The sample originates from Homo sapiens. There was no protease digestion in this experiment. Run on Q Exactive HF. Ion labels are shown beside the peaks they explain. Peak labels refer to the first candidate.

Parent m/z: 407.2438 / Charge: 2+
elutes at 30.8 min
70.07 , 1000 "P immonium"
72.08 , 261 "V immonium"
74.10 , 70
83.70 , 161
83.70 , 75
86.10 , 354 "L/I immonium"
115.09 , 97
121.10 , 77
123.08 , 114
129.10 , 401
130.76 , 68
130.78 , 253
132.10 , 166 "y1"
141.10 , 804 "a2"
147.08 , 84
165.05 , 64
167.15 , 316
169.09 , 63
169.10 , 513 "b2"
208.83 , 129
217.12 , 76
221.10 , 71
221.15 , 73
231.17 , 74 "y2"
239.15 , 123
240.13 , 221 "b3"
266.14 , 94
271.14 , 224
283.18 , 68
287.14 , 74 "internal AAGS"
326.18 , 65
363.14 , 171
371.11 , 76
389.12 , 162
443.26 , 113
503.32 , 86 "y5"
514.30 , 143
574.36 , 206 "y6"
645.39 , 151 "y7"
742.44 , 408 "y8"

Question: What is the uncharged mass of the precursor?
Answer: Computed: 812.473 Da. Method: (m/z − 1.00728) × 2.

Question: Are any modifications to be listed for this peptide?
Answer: Nope.

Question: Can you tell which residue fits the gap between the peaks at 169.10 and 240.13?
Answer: The observed gap, 71.03, agrees with the residue mass of alanine (A), 71.04.

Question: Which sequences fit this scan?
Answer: APAAGSKVL [very strong]

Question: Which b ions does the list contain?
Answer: b2 and b3.

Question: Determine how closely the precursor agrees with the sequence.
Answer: The error is -3.1 ppm relative to the theoretical m/z of 407.2451.

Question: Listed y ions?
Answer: y1, y2, y5, y6, y7 and y8.